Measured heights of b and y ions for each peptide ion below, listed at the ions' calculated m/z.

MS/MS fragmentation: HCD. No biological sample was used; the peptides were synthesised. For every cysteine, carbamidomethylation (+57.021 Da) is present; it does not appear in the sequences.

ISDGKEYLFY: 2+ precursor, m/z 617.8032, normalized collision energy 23
182.081	54	y1
201.123	27	b2
316.150	3	b3
329.150	75	y2
442.234	3	y3
453.732	10	b8^2+
501.267	3	b5
527.266	20	b9^2+
561.261	4	y9^2+
605.297	1	y4
630.309	3	b6
793.373	18	b7
862.435	2	y6
906.457	100	b8
919.456	9	y7
1034.483	47	y8
1053.525	59	b9
1121.515	48	y9

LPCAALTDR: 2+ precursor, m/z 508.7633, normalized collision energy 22
175.119	3	y1
211.144	7	b2
371.175	5	b3
391.194	3	y3
403.695	14	y7^2+
442.212	4	b4
452.221	100	y8^2+
504.278	6	y4
513.249	5	b5
575.315	10	y5
626.333	2	b6
646.352	9	y6
806.383	15	y7
842.408	2	b8
903.435	3	y8

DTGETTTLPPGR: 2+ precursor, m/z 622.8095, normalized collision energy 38
175.119	7	y1
217.082	9	b2
232.140	2	y2
274.103	4	b3
329.193	12	y3
403.146	4	b4
426.246	100	y4
504.194	2	b5
539.330	18	y5
640.378	22	y6
741.425	21	y7
842.473	25	y8
971.516	3	y9
1028.537	9	y10

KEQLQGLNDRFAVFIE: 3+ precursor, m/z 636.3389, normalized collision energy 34
148.060	91	y1
258.145	5	b2
261.145	36	y2
386.203	5	b3
408.213	3	y3
499.287	6	b4
591.815	6	b10^2+
627.346	6	b5
665.349	9	b11^2+
684.367	4	b6
700.868	66	b12^2+
725.387	2	y6
750.402	100	b13^2+
797.452	4	b7
823.936	54	b14^2+
880.478	3	b15^2+
1026.521	2	b9
1400.728	1	b12

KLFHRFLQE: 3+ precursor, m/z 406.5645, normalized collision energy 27
148.060	98	y1
242.186	4	b2
263.660	4	b4^2+
276.119	6	y2
341.711	9	b5^2+
389.203	91	y3
389.255	4	b3
415.245	21	b6^2+
471.787	100	b7^2+
488.754	4	y7^2+
526.314	5	b4
535.817	66	b8^2+
692.373	4	y5
829.432	15	y6